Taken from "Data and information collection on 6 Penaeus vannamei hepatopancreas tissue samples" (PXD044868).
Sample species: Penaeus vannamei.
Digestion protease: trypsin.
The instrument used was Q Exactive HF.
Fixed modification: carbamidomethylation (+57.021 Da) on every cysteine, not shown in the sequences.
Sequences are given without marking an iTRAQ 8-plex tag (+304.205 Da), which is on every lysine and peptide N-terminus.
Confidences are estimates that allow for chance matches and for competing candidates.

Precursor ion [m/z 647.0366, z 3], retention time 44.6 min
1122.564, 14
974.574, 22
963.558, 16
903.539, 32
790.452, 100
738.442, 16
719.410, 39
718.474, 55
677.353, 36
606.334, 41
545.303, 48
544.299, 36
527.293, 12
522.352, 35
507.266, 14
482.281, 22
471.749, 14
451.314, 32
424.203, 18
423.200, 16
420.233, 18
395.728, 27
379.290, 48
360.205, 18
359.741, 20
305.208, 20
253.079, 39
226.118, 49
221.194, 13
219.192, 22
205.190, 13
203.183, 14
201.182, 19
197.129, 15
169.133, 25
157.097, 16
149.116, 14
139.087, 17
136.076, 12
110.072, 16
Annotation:
m/z 451.314: y1
m/z 522.352: y2
m/z 718.474: y4
m/z 359.741: y4^2
m/z 677.353: b3
m/z 790.452: b4
m/z 1122.564: b7
Interpretation: GWEITCAVPVAK [medium] / GWELTCAVPVAK [very low]
These differ only by I and L, which have the same mass.